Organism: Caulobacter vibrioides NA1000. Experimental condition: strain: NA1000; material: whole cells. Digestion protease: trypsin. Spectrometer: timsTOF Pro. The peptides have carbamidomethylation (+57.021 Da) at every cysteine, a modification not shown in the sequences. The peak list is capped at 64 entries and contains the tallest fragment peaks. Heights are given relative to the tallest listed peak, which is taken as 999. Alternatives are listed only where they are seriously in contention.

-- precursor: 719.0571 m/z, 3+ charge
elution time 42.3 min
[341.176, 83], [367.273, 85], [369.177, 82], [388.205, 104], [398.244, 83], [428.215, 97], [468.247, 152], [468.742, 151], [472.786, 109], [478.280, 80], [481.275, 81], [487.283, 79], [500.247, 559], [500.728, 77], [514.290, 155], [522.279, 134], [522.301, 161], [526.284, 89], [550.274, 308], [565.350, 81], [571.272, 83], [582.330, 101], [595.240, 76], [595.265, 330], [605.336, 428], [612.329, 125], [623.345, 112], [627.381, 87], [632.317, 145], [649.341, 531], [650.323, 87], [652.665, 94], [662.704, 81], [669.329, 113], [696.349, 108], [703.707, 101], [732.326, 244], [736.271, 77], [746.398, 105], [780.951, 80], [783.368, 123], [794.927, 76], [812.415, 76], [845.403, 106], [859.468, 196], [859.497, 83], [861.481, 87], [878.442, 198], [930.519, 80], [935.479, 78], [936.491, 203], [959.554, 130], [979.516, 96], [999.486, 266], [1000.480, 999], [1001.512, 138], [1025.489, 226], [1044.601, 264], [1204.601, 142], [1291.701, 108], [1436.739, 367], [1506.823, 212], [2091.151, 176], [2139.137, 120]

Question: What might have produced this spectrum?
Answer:
1. GNIQHVPLIALPGLHWM(ox)SR (firm, 98%)

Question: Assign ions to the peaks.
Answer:
468.25,y8-CH4SO 2+
478.28,b9-NH3 2+
500.25,y8 2+
522.28,a5
522.30,b10 2+
550.27,b5
595.27,y4
627.38,b12 2+
632.32,b6-NH3
649.34,b6
732.33,y5
746.40,b7
780.95,b15 2+
794.93,y14-NH3 2+
845.40,y6
859.47,b8
935.48,y8-CH4SO
999.49,y8
1506.82,y13